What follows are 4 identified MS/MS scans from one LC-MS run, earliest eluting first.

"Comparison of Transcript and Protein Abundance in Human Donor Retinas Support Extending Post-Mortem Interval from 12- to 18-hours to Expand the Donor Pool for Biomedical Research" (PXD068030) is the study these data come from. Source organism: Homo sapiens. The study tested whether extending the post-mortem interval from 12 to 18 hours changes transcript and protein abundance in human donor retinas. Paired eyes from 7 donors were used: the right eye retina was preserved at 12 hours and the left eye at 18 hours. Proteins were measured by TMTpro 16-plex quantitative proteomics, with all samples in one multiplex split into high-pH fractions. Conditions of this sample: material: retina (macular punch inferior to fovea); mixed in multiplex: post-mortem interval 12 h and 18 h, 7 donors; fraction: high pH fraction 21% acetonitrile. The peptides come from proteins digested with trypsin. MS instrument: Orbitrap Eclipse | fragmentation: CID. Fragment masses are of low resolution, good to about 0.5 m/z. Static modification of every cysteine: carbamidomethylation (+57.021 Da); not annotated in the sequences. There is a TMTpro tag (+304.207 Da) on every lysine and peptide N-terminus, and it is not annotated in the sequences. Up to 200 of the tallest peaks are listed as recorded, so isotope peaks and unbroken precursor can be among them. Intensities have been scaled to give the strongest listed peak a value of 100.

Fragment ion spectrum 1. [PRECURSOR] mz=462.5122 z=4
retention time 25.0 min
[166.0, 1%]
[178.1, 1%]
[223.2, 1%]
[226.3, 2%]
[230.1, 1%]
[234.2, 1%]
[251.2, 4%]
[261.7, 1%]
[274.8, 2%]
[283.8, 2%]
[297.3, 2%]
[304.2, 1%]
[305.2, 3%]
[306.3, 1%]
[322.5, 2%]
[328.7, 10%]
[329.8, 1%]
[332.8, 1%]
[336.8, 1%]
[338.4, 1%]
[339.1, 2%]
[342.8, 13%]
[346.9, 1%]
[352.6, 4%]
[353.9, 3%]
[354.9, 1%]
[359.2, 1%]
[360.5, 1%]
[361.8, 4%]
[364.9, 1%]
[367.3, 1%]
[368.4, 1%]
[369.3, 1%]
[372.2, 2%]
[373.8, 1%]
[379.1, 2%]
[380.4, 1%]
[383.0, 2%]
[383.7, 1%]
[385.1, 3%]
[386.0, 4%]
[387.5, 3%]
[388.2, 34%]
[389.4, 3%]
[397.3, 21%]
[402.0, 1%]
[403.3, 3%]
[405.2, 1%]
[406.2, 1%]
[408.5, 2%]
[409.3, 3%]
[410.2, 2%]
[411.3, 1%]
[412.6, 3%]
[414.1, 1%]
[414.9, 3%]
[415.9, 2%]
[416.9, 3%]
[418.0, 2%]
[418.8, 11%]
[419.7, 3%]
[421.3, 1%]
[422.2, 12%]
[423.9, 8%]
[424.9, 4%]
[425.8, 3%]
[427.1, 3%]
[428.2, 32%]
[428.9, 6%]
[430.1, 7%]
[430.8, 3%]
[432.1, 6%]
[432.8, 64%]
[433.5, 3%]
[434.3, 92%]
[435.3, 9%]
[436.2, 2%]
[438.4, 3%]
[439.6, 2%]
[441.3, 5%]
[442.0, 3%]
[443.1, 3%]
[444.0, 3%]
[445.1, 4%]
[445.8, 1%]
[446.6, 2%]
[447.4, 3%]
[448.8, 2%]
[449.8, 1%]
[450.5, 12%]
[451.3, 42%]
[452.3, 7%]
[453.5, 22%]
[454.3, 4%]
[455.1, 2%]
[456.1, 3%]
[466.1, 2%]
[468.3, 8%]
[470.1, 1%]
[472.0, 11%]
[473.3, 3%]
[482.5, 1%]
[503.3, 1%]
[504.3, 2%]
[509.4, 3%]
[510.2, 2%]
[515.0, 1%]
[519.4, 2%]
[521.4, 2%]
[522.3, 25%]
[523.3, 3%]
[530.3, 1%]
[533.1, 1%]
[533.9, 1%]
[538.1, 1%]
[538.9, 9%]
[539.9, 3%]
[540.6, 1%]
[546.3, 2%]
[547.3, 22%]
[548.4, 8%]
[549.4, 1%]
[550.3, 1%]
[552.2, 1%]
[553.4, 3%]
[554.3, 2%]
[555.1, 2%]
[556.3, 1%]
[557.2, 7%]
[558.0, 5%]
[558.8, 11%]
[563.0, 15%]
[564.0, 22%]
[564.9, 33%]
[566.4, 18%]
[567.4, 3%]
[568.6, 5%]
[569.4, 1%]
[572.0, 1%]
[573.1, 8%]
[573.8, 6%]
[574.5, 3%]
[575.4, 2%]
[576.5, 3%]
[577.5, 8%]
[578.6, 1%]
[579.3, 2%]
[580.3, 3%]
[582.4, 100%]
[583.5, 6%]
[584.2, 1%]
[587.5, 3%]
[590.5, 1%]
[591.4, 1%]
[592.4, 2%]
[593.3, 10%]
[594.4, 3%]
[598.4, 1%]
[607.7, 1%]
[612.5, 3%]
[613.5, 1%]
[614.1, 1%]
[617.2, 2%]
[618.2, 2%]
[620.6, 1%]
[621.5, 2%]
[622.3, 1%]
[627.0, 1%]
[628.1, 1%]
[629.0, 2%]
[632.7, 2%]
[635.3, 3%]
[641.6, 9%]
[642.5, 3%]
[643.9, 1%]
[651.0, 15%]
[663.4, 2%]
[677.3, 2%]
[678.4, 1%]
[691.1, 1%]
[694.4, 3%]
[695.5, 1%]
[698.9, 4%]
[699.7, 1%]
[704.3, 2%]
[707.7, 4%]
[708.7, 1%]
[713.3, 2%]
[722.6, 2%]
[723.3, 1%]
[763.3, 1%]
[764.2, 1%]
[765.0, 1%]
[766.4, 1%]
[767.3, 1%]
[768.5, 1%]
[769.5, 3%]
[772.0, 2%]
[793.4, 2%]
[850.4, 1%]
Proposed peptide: ELHSRPEQDK (0.98)
Elemental formula: C67[13C]14H133N19[15N]4O25
Intensity explained: 36%
Bonds covered: 7 of 9
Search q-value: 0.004
Neutral mass: 1846.020 Da
Residues the ladder does not order: R5-E7
Annotation: 582.4 (y7 2+) | 434.3 (b1) | 451.3 (y1) | 428.2 (b8 3+) | 547.3 (b2) | 566.4 (y2) | 651.0 (y8 2+) | 342.8 (b3 2+) | 472.0 (y9 3+) | 435.3 (b1 iso1) | 641.6 (b8 2+) | 538.9 (y6 2+) | 452.3 (y1 iso1) | 567.4 (y2 iso1) | 694.4 (y3) | 695.5 (y3 iso1)

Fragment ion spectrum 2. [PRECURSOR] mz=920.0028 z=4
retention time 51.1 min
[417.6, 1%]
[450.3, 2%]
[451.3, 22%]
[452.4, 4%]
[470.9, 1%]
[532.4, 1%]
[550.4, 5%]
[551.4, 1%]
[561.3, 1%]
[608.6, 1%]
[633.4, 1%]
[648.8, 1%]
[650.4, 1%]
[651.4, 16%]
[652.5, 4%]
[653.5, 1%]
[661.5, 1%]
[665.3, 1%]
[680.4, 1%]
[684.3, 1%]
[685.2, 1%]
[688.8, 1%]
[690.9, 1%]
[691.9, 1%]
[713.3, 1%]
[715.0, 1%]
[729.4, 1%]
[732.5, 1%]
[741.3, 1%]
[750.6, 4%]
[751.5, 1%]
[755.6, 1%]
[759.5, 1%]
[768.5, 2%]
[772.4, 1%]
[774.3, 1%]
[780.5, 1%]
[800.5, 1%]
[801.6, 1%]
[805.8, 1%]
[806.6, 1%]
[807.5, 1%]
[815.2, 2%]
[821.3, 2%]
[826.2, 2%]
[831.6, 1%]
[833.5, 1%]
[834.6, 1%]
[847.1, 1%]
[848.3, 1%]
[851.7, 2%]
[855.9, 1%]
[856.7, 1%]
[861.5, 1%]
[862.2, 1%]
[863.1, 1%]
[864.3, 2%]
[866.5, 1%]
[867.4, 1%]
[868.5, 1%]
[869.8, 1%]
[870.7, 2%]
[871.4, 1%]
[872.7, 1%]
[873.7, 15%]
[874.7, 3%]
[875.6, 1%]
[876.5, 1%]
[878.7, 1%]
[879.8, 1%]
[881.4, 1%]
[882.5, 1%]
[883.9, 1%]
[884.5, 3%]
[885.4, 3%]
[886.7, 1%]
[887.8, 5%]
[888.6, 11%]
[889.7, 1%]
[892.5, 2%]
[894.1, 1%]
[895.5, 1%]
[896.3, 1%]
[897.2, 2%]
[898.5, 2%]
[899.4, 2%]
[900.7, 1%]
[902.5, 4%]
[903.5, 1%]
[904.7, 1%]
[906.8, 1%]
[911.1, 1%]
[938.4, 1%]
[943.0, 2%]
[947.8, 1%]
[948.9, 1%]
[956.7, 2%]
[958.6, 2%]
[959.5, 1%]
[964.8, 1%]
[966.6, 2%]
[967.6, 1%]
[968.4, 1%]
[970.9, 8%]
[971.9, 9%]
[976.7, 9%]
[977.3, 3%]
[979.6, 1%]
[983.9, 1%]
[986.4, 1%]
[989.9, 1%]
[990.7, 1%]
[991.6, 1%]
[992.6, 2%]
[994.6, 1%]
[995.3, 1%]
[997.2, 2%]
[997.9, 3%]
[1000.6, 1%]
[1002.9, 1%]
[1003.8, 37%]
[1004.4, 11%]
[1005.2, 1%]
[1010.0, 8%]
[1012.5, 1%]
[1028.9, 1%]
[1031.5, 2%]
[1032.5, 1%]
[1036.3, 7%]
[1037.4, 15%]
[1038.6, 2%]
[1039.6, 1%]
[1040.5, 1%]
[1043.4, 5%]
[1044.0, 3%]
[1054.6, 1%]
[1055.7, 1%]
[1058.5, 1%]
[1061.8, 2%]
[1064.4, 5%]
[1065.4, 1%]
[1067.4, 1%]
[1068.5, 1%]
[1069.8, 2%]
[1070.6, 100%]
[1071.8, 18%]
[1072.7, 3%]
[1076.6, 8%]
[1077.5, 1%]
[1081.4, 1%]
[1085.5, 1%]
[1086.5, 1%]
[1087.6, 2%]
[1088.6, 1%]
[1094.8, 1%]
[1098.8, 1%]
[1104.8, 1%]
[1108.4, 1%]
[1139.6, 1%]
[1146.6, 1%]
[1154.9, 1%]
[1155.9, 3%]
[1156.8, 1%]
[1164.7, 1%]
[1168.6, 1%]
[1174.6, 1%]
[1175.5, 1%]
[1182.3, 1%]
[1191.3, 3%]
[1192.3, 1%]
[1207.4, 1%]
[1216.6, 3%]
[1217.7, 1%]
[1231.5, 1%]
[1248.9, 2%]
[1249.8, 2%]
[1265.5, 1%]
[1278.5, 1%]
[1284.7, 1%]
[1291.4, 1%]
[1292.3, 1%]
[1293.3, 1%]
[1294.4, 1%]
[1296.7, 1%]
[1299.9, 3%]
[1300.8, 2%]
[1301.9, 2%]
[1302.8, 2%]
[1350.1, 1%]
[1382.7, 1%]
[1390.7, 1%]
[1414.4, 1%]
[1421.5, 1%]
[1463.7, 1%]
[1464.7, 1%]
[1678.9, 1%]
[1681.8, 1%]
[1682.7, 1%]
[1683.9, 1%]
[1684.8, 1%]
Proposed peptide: AQGPAASAEEPKPVEAPAAN[Deamidated]SDQTVTVK (0.85) / none of these (0.15)
Elemental formula: C141[13C]21H265N35[15N]6O54
Intensity explained: 41%
Bonds covered: 12 of 27
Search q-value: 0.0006
Neutral mass: 3675.982 Da
Residues the ladder does not order: A1-E10, P11-K12, P13-V14, A16-A18, S21-Q23
Annotation: 1070.6 (b9-NH3) | 451.3 (y1) | 651.4 (y3) | 873.7 (b12 2+) | 971.9 (b14 2+) | 1076.6 (y7-H2O) | 1036.3 (b15 2+) | 550.4 (y2) | 452.4 (y1 iso1) | 750.6 (y4) | 652.5 (y3 iso1) | 1216.6 (b10) | 1191.3 (b19 2+) | 1155.9 (b18 2+) | 1248.9 (b20 2+) | 851.7 (y5) | 821.3 (y18 3+) | 1217.7 (b10 iso1) | 751.5 (y4 iso1) | 1077.5 (y7-H2O iso1) | 551.4 (y2 iso1)

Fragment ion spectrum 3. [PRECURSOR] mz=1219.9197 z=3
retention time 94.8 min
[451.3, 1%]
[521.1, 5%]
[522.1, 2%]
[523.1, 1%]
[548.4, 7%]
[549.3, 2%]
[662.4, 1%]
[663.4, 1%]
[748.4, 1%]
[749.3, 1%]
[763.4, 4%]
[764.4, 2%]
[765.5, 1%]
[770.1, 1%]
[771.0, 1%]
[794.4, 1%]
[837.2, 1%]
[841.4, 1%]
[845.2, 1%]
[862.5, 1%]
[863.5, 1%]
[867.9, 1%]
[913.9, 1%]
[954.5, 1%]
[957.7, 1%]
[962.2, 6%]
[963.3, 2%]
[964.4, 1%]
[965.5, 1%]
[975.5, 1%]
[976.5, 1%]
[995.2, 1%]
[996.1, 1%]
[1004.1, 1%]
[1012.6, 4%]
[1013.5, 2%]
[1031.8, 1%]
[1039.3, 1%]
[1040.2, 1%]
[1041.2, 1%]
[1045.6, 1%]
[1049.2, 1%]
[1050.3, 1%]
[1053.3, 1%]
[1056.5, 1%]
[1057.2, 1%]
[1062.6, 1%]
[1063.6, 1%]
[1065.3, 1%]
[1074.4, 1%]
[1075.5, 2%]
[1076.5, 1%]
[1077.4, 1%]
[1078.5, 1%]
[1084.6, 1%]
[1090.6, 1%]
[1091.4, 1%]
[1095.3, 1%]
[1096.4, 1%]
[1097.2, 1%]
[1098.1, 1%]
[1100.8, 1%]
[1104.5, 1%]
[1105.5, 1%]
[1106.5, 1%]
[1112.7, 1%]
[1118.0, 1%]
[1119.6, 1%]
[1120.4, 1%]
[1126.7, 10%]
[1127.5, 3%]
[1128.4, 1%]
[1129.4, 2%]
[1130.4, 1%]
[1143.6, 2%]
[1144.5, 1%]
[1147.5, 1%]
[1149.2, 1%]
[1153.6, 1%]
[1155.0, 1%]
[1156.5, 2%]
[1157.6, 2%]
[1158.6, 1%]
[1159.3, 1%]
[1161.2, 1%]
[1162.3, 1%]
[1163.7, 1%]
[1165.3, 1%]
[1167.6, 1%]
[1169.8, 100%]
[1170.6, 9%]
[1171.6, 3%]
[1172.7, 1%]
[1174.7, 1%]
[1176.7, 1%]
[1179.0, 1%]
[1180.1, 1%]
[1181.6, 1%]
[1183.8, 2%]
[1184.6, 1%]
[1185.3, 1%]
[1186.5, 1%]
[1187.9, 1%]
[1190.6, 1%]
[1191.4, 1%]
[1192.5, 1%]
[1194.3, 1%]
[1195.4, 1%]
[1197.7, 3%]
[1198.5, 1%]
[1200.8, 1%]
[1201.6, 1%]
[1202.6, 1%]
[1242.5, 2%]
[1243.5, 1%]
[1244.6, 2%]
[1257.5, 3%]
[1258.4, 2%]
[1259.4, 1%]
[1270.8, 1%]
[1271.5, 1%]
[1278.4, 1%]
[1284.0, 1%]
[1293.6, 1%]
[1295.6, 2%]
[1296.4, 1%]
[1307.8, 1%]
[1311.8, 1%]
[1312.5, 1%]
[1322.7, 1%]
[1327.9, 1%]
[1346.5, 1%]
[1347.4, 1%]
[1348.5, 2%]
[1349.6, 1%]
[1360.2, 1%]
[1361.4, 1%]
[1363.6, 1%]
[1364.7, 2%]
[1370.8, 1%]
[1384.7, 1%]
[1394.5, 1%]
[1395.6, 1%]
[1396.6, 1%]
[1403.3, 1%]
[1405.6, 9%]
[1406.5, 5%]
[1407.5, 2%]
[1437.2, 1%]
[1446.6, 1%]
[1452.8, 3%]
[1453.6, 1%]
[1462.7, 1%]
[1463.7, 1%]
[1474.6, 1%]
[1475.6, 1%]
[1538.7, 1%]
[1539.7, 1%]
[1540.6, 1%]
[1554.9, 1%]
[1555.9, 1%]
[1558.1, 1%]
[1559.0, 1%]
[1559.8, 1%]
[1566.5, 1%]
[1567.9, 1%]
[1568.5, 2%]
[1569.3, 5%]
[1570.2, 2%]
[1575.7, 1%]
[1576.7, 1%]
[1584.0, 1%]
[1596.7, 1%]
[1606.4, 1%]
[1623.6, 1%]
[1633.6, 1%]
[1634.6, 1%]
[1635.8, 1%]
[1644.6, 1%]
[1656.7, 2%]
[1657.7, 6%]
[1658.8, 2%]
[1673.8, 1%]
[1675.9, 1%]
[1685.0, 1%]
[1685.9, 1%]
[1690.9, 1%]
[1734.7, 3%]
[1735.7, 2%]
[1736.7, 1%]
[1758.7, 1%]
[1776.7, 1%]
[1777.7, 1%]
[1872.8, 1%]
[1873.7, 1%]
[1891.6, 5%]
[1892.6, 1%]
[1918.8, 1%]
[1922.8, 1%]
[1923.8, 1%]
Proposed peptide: SDSYQEDIYPMTPGTEPALTPDEWLGGINR selected as M+1 (0.85) / none of these (0.15)
Elemental formula: C155[13C]7H243N37[15N]2O55S
Intensity explained: 13%
Bonds covered: 5 of 29
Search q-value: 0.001
Neutral mass: 3656.737 Da (M+1 peak)
Residues the ladder does not order: S1-Y9, P10-M11, P13-L19, P21-R30
Annotation: 1126.7 (y21 2+) | 1405.6 (b9) | 962.2 (y18 2+) | 1406.5 (b9 iso1) | 1012.6 (y19 2+) | 1257.5 (y11) | 1734.7 (b12) | 1735.7 (b12 iso1) | 1156.5 (y10) | 1258.4 (y11 iso1) | 1157.6 (y10 iso1)

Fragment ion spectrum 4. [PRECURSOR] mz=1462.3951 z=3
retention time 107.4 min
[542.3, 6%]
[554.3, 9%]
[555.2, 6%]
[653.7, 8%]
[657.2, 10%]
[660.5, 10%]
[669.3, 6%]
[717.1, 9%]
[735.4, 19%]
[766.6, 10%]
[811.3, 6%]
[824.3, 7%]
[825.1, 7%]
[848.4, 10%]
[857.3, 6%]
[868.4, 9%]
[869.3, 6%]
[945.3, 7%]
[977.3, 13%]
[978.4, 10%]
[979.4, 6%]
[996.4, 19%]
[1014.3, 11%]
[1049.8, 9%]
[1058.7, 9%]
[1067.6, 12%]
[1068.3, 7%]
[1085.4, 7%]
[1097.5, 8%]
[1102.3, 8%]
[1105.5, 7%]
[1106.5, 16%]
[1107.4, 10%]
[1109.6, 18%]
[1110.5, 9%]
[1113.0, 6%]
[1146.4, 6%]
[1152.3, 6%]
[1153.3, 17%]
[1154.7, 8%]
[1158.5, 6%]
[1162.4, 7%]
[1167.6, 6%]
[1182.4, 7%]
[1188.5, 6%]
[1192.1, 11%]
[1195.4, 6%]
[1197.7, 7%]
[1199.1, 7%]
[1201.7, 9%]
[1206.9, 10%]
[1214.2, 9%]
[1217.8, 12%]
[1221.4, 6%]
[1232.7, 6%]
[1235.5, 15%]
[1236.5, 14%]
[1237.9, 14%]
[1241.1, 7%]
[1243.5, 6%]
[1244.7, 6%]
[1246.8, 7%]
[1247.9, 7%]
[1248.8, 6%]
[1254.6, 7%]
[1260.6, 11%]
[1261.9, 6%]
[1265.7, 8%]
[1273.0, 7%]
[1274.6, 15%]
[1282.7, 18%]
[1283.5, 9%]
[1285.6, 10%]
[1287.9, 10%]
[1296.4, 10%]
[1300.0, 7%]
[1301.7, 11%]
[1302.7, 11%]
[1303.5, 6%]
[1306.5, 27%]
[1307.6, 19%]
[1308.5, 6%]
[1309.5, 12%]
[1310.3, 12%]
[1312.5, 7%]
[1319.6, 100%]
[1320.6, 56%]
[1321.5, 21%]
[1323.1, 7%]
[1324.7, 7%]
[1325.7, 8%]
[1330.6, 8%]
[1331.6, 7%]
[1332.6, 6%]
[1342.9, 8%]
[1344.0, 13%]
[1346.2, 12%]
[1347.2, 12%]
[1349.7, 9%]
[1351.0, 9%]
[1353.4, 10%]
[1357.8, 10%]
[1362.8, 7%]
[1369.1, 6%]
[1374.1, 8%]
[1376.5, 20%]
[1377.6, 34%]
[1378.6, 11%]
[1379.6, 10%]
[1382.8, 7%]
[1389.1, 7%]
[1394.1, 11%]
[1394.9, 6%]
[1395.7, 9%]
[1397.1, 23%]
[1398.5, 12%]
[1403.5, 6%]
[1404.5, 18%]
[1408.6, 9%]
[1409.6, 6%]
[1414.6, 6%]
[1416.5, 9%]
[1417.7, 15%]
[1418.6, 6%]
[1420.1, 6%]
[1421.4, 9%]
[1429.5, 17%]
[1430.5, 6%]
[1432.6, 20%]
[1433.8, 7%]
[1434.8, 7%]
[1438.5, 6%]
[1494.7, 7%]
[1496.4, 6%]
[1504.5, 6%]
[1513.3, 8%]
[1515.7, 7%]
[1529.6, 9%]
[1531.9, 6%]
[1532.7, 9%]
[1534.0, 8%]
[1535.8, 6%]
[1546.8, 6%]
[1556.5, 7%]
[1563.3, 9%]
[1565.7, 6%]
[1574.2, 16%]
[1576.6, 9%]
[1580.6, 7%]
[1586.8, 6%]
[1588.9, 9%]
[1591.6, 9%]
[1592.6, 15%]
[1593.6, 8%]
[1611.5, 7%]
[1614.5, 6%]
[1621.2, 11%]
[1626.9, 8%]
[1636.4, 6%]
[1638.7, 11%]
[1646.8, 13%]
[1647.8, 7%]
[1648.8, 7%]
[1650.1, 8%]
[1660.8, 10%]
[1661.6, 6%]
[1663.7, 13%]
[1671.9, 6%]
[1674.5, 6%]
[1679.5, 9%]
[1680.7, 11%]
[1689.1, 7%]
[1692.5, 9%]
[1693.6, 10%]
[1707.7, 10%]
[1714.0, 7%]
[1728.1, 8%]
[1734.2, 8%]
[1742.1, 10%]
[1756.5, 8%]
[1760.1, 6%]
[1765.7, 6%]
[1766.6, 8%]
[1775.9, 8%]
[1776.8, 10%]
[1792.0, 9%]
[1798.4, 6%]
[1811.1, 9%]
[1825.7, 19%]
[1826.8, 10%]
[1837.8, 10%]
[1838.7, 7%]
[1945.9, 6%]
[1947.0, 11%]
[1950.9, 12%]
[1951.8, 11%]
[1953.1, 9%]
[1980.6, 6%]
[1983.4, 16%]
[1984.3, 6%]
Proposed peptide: DSLDLEEEAASGASSALEAGGSSGLEDVLPLLQQADELHR selected as M+1 (0.99)
Elemental formula: C178[13C]7H300N48[15N]2O72
Intensity explained: 30%
Bonds covered: 23 of 39
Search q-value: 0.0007
Neutral mass: 4384.163 Da (M+1 peak)
Residues the ladder does not order: S2-D4, S11-A13, A19-S23, G24-L25, V28-L29, P30-L31, Q34-A35, E37-R40
Annotation: 1319.6 (y11) | 1320.6 (y11 iso1) | 1377.6 (b10) | 1306.5 (b9) | 1432.6 (y28 2+ or y12) | 735.4 (b4) | 1307.6 (b9 iso1) | 996.4 (y8) | 1109.6 (y9) | 1153.3 (y22 2+) | 1106.5 (b7) | 1983.4 (y39 2+) | 1274.6 (y24 2+) | 1235.5 (b8) | 1592.6 (b13) | 1236.5 (b8 iso1) | 1646.8 (y14) | 1950.9 (b17) | 1309.5 (y25 2+) | 1378.6 (b10 iso1) | 1951.8 (b17 iso1) | 1776.8 (y15 iso1) | 1837.8 (b16) | 1107.4 (b7 iso1) | 1353.4 (y26 2+) | 848.4 (b5) | 554.3 (y4) | 1110.5 (y9 iso1) | 868.4 (y7) | 1593.6 (b13 iso1) | 1775.9 (y15) | 1838.7 (b16 iso1) | 1647.8 (y14 iso1) | 869.3 (y7 iso1) | 1531.9 (y13) | 1945.9 (y17) | 669.3 (y5)